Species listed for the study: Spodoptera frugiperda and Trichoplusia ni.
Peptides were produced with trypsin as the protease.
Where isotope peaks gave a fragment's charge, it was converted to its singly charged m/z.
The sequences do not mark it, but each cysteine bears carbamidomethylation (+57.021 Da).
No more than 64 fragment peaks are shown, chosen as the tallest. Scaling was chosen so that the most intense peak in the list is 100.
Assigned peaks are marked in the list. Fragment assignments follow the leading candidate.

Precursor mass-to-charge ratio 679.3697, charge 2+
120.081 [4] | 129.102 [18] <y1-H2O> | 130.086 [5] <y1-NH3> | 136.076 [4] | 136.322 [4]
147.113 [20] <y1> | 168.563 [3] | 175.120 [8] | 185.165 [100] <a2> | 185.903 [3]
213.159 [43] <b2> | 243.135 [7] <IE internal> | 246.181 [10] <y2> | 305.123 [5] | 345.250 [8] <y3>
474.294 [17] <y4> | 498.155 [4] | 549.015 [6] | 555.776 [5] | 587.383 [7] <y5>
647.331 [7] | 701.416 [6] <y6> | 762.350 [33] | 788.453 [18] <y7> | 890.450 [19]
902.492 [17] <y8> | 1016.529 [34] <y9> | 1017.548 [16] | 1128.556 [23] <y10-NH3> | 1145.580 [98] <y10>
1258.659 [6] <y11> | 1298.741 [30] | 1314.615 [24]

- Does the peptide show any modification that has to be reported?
  No reportable modification.

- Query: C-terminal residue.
  Lysine (K).

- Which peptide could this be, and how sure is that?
  VIENNSNLEVVK, very high, 99%

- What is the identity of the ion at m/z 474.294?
  The signal at m/z 474.294 corresponds to y4, namely the last 4 residues (EVVK), charge 1+.

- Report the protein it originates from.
  DNA repair protein complementing XP-G cells homolog (LOC113493175, A0A7E5VET3, Trichoplusia ni), residues 617 to 628.